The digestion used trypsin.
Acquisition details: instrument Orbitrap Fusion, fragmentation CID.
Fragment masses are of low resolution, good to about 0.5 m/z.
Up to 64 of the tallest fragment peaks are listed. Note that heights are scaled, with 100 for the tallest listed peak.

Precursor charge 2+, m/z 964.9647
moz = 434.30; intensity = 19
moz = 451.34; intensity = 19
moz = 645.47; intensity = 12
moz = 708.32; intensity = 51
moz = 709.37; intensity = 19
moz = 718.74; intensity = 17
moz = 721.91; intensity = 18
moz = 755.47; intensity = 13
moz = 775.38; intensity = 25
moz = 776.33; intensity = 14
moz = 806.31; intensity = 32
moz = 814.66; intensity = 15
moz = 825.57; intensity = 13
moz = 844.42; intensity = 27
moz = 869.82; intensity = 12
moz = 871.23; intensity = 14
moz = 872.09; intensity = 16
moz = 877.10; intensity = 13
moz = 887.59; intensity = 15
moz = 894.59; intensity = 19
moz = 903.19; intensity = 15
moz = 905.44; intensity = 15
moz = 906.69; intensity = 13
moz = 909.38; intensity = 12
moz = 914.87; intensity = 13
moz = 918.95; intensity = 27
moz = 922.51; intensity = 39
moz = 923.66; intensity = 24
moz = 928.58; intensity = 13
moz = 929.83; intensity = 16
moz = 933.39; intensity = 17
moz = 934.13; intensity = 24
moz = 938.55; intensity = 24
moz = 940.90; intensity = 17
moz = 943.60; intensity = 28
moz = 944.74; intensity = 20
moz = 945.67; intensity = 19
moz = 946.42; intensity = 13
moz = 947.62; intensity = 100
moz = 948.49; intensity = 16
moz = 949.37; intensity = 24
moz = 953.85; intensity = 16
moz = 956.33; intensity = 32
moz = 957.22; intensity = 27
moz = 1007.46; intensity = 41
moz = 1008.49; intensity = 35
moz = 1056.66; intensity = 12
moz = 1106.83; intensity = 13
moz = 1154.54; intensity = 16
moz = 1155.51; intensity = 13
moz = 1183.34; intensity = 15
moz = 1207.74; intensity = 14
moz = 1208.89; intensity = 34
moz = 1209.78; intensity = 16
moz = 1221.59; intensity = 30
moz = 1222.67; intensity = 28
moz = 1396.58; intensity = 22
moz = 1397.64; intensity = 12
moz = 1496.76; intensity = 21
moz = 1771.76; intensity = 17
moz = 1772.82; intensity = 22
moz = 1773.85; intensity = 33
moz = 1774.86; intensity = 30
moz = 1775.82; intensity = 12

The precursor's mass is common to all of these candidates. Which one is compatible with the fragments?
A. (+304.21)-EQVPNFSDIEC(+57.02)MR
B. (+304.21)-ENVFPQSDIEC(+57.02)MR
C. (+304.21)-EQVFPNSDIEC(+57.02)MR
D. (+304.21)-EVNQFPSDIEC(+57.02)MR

Answer: D

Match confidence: 0.99
Assignments: y5 708.32, y8 +PSD 1007.46, y9 +F 1154.54, y11 +NQ 1396.58, b1 +(+304.21)-E 434.30, b4 +VNQ 775.38, b5 +F 922.51, b8 +PSD 1221.59, y6-NH3 806.31, b5-NH3 905.44, a5 894.59, parent-H2O++ 956.33, y5 iso1 709.37, b4 iso1 776.33, b5 iso1 923.66, y9 iso1 1155.51, b8 iso1 1222.67, y11 iso1 1397.64